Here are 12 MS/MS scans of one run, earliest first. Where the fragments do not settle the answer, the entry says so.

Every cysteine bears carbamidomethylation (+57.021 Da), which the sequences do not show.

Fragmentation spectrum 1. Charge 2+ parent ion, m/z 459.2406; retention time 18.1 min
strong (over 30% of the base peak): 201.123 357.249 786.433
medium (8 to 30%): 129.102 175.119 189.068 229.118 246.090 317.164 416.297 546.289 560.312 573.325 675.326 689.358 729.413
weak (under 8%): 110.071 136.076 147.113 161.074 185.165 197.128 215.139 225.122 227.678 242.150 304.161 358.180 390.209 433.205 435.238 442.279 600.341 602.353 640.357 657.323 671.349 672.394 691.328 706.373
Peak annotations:
m/z 147.11: y1 +K
m/z 357.25: y3 +PL
m/z 573.33: y5 +SE
m/z 672.39: y6 +V
m/z 729.41: y7 +G
m/z 786.43: y8 +G
m/z 189.07: b2 +MG
m/z 246.09: b3 +G
m/z 129.10: y1-H2O
m/z 161.07: a2
Peptide call: MGGVSEPLK (very high)
Protein match: Myeloperoxidase (MPO, P05164)
Position in protein: 644-652
Residues the ladder does not order: S5-E6, P7-L8

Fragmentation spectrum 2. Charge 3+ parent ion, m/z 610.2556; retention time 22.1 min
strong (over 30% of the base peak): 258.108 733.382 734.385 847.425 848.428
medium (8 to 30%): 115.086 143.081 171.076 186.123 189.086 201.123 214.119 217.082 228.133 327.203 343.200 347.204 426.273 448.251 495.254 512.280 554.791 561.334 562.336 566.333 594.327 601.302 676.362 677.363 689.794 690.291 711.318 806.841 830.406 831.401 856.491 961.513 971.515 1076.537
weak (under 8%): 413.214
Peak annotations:
m/z 711.32: y6
m/z 689.79: y11(2+)
m/z 806.84: y13(2+) +SF
m/z 217.08: b2 +TD
m/z 189.09: a2
m/z 690.29: y11(2+)+i
Peptide call: TDSFCPLHCPAHSHY (low)

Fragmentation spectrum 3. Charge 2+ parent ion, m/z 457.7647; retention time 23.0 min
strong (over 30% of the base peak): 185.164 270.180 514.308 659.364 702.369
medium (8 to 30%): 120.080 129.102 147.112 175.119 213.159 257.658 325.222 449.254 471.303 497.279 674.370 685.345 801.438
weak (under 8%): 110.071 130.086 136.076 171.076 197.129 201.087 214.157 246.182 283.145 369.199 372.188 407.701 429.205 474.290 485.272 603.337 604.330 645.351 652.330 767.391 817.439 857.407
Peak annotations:
m/z 175.12: y1 +R
m/z 514.31: y4 +PAK(carb)
m/z 257.66: y4(2+)
m/z 645.35: y5 +M
m/z 702.37: y6 +G
m/z 801.44: y7 +V
m/z 213.16: b2 +LV
m/z 270.18: b3 +G
m/z 497.28: y4-NH3
m/z 685.35: y6-NH3
m/z 185.16: a2
m/z 449.25: p-NH3(2+)
Peptide call: LVGMPAK(carb)R (high)
Protein match: Stress-70 protein, mitochondrial (HSPA9, P38646)
Position in protein: 100-107
Residues the ladder does not order: P5-K7

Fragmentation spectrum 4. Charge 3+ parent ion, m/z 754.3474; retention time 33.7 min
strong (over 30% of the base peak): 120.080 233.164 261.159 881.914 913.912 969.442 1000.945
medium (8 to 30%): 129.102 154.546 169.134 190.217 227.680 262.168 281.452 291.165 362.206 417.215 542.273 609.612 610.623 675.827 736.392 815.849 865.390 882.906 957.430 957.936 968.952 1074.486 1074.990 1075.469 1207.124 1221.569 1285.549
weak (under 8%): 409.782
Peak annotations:
m/z 291.17: y3 +GSK
m/z 362.21: y4 +A
m/z 1285.55: y11
m/z 815.85: y14(2+) +GCK
m/z 865.39: y15(2+) +V
m/z 913.91: y16(2+) +P
m/z 957.43: y17(2+) +S
m/z 1000.95: y18(2+) +S
m/z 1074.49: y19(2+) +F
m/z 261.16: b2 +IF
m/z 129.10: y1-H2O
m/z 881.91: y16-CH4SO(2+)
m/z 968.95: y18-CH4SO(2+)
m/z 417.22: b4-H2O
m/z 233.16: a2
m/z 542.27: PVGCK internal
m/z 120.08: imm. F
m/z 957.94: y17(2+)+i
m/z 1074.99: y19(2+)+i
Peptide call: IFSSPVGCKPEQQM(ox)MYAGSK (low); else IFSSPVGCKPEQQMM(ox)YAGSK (very low); else IFSSPVGCKP(ox)EQQMMYAGSK (very low)

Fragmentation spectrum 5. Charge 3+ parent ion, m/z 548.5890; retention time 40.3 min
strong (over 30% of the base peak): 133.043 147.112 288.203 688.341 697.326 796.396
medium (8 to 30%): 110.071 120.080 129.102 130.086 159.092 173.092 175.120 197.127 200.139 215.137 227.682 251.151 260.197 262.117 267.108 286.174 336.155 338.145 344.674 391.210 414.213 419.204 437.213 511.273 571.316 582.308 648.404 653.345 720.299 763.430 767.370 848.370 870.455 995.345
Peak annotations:
m/z 175.12: y1 +R
m/z 288.20: y2 +I
m/z 688.34: y6
m/z 344.67: y6(2+)
m/z 848.37: y7 +C
m/z 251.15: b2 +HL
m/z 414.21: b3 +Y
m/z 511.27: b4 +P
m/z 697.33: b6 +GE
m/z 796.40: b7 +V
m/z 110.07: imm. H
m/z 133.04: imm. C(cam)
Peptide call: HLYPGEVCPGMDIR (high)
Protein match: Insulin receptor (INSR, P06213)
Position in protein: 28-41
Residues the ladder does not order: H1-L2, G5-E6, P9-D12

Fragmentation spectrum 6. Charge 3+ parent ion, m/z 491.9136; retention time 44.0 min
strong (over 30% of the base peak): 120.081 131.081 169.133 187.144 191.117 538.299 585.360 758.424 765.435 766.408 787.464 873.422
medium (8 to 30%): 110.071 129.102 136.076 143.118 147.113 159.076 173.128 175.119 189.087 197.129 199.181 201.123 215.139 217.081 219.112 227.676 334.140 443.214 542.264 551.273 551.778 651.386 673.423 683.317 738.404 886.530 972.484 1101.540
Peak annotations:
m/z 175.12: y1 +R
m/z 873.42: y7
m/z 972.48: y8 +V
m/z 1101.54: y9 +E
m/z 551.27: y9(2+)
m/z 159.08: b2 +SA
m/z 542.26: y9-H2O(2+)
m/z 131.08: a2
m/z 334.14: GEF internal
m/z 110.07: imm. H
m/z 120.08: imm. F
m/z 551.78: y9(2+)+i
Peptide call: SATLEVDGEFLHR (low)

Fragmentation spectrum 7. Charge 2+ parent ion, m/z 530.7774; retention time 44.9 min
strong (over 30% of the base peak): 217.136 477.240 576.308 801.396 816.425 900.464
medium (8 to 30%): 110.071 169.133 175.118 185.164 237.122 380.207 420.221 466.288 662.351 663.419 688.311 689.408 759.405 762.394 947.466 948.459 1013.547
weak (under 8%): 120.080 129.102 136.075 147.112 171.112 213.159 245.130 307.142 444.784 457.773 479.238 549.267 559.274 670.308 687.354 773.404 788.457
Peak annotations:
m/z 147.11: y1 +K
m/z 420.22: y3 +CL
m/z 549.27: y4 +E
m/z 662.35: y5 +I
m/z 759.41: y6 +P
m/z 380.21: y6(2+)
m/z 816.43: y7 +G
m/z 947.47: y8 +M
m/z 245.13: b2 +LM
m/z 129.10: y1-H2O
m/z 217.14: a2
Peptide call: LMGPIECLK (very high)
Protein match: Nck-associated protein 1-like (NCKAP1L, P55160)
Position in protein: 936-944
Residues the ladder does not order: C7-L8

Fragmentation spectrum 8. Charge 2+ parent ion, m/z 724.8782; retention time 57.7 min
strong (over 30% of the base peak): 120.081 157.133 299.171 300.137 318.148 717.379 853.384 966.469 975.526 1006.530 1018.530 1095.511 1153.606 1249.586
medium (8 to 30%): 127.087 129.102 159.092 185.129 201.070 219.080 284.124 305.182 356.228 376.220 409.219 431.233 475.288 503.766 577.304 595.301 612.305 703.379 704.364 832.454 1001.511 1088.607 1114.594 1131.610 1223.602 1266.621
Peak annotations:
m/z 305.18: y3 +TGK
m/z 376.22: y4 +A
m/z 475.29: y5 +V
m/z 832.45: y8 +DK(carb)A
m/z 1018.53: y9 +W
m/z 1131.61: y10 +I
m/z 219.08: b2 +MS
m/z 318.15: b3 +V
m/z 431.23: b4 +I
m/z 129.10: y1-H2O
m/z 1001.51: y9-NH3
m/z 1114.59: y10-NH3
m/z 201.07: b2-H2O
m/z 300.14: b3-H2O
m/z 159.09: imm. W
Peptide call: MSVIWDK(carb)AVATGK (high)
Protein match: Dihydropyrimidinase-related protein 3 (DPYSL3, Q14195)
Position in protein: 362-374
Residues the ladder does not order: M1-S2, D6-A8, T11-K13

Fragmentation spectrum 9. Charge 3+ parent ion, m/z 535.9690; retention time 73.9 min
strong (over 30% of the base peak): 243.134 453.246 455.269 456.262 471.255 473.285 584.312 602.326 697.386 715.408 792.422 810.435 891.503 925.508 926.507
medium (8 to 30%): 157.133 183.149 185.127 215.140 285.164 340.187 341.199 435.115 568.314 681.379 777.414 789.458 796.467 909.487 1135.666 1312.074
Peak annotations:
m/z 473.29: y4
m/z 584.31: y5 +E(-h2o)
m/z 697.39: y6 +L
m/z 796.47: y7 +V
m/z 925.51: y8 +E
m/z 185.13: b2 +LA
m/z 471.26: b5 +GTQ
m/z 568.31: b6 +P
m/z 810.44: b8 +LE
m/z 909.49: b9 +V
m/z 285.16: y2-H2O
m/z 455.27: y4-H2O
m/z 456.26: y4-NH3
m/z 453.25: b5-H2O
m/z 792.42: b8-H2O
m/z 891.50: b9-H2O
m/z 157.13: a2
m/z 215.14: LE-CO internal
m/z 243.13: LE internal
m/z 340.19: PLE internal
m/z 926.51: y8+i
Peptide call: LAGTQPLEVLE(-h2o)AVQR (low); else LAGTQPLE(-h2o)VLEAVQR (very low)

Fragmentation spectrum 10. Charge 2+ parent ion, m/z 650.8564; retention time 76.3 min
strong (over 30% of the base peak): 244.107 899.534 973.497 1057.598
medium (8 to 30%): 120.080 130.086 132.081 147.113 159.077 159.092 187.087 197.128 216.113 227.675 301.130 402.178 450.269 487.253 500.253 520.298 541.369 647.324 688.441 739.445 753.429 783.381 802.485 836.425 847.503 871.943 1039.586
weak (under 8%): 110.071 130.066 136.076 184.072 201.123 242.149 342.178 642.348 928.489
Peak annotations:
m/z 147.11: y1 +K
m/z 541.37: y5
m/z 688.44: y6 +F
m/z 802.49: y7 +N
m/z 899.53: y8 +P
m/z 450.27: y8(2+)
m/z 1057.60: y10 +GT
m/z 244.11: b2 +GW
m/z 301.13: b3 +G
m/z 402.18: b4 +T
m/z 130.09: y1-NH3
m/z 1039.59: y10-H2O
m/z 520.30: y10-H2O(2+)
m/z 216.11: a2
m/z 642.35: p-NH3(2+)
m/z 159.08: GT internal
m/z 120.08: imm. F
m/z 159.09: imm. W
Peptide call: GWGTPNFPALLK (very high)
Protein match: Tripeptidyl-peptidase 1 (TPP1, O14773)
Position in protein: 547-558
Residues the ladder does not order: G1-W2, P8-L11

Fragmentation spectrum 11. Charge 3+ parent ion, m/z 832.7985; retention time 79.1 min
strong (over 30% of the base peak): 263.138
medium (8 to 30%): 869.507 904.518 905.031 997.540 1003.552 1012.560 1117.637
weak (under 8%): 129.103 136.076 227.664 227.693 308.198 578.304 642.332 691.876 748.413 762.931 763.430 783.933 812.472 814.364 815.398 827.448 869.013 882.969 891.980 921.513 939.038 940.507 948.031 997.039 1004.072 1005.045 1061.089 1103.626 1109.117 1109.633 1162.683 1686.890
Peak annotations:
m/z 263.14: y2 +PF
m/z 1162.68: b11
m/z 762.93: b14(2+) +PHQ
m/z 812.47: b15(2+) +V
m/z 869.01: b16(2+) +L
m/z 904.52: b17(2+) +A
m/z 948.03: b18(2+) +S
m/z 1012.56: b19(2+) +E
m/z 1061.09: b20(2+) +P
m/z 1117.64: b21(2+) +I
m/z 939.04: b18-H2O(2+)
m/z 1003.55: b19-H2O(2+)
m/z 1109.12: b21-NH3(2+)
m/z 308.20: LPP internal
m/z 763.43: b14(2+)+i
Peptide call: KLPPLPSLTSQPHQVLASEPIPF (high)
Protein match: Ragulator complex protein LAMTOR1 (LAMTOR1, Q6IAA8)
Position in protein: 104-126
Residues the ladder does not order: K1-Q11, P12-Q14, P22-F23

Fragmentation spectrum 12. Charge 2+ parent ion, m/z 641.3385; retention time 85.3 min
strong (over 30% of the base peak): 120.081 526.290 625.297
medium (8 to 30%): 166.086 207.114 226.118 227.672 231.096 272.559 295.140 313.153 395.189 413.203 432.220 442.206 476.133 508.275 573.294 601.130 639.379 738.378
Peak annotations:
m/z 166.09: y1 +F
m/z 313.15: y2 +F
m/z 625.30: y6
m/z 738.38: y7 +L
m/z 231.10: b2 +ET
m/z 295.14: y2-H2O
m/z 413.20: b4-H2O
m/z 526.29: b5-H2O
m/z 226.12: PGA internal
m/z 120.08: imm. F
Peptide call: ETVTILPGASFF (high)
Protein match: Succinyl-CoA:3-ketoacid coenzyme A transferase 1, mitochondrial (OXCT1, P55809)
Position in protein: 369-380
Residues the ladder does not order: E1-T2, V3-I5, P7-S10

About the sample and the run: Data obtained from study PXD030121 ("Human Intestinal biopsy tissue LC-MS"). The sample material stems from Homo sapiens. Proteomic analysis of colon biopsy tissue from ulcerative colitis patients, comparing responders and non-responders to infliximab, and severe versus mild disease without infliximab history. The aim is to identify candidate drug targets and predictors of non-response to infliximab. The sample: material: colon biopsy tissue; clinical group: severe ulcerative colitis; treatment: none (no infliximab history). Digest: trypsin. Tandem mass spectra were obtained on Orbitrap Exploris 480 by means of HCD fragmentation.